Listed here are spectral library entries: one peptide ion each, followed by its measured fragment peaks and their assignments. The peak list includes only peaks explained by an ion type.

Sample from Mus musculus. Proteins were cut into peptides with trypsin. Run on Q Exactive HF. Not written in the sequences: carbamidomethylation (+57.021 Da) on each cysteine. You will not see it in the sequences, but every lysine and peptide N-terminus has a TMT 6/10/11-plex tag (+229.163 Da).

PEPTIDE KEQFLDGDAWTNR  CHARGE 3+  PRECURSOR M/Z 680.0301
120.081  10% (Imm-F)
158.092  6% (y1-NH3)
159.092  18% (Imm-W)
175.119  24% (y1)
230.170  100% (intact tag)
244.093  3% (int. GDA)
272.135  4% (y2-NH3)
294.218  5% (b1²⁺)
358.739  9% (b2²⁺)
422.768  12% (b3²⁺)
496.302  7% (b4²⁺)
576.289  3% (y4)
587.428  3% (b1)
610.358  12% (b6²⁺)
638.868  4% (b7²⁺)
647.326  28% (y5)
696.382  19% (b8²⁺)
731.900  4% (b9²⁺)
819.374  12% (y7)
934.400  6% (y8)
1047.485  3% (y9)
Confidence: almost certain, 99%

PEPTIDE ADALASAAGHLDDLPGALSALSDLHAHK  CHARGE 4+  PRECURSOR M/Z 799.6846
155.082  24% (int. PG)
159.077  4% (int. AS)
167.093  13% (int. GH-CO)
183.113  6% (int. LS-H2O)
183.150  9% (int. LP-CO)
195.088  9% (int. GH)
201.124  8% (int. LS)
209.104  8% (int. HA)
211.144  5% (int. LP)
223.156  9% (int. HL-CO)
226.119  31% (int. PGA)
229.118  6% (int. LD)
230.170  100% (intact tag)
251.151  12% (int. HL)
266.125  5% (int. AGH)
301.207  6% (b1)
339.203  10% (int. LPGA)
344.145  9% (int. LDD)
361.219  8% (y4²⁺)
366.177  13% (int. HLD)
376.276  89% (y1)
416.234  26% (b2)
481.205  8% (int. HLDD)
487.272  21% (b3)
497.273  7% (int. PGALSA)
513.335  62% (y2)
547.794  17% (b10²⁺)
572.361  4% (a4)
584.373  48% (y3)
600.356  30% (b4)
604.336  9% (b11²⁺)
661.849  14% (b12²⁺)
671.393  27% (b5)
719.363  50% (b13²⁺)
721.428  16% (y4)
740.414  12% (b6-H2O)
758.425  23% (b6)
775.905  23% (b14²⁺)
811.452  14% (b7-H2O)
829.463  17% (b7)
834.516  12% (y5)
852.943  4% (b16²⁺)
888.459  5% (b17²⁺)
900.500  22% (b8)
949.542  6% (y6)
957.522  54% (b9)
1036.576  14% (y7)
1149.659  7% (y8)
1307.727  6% (y10)
Confidence: almost certain, 99%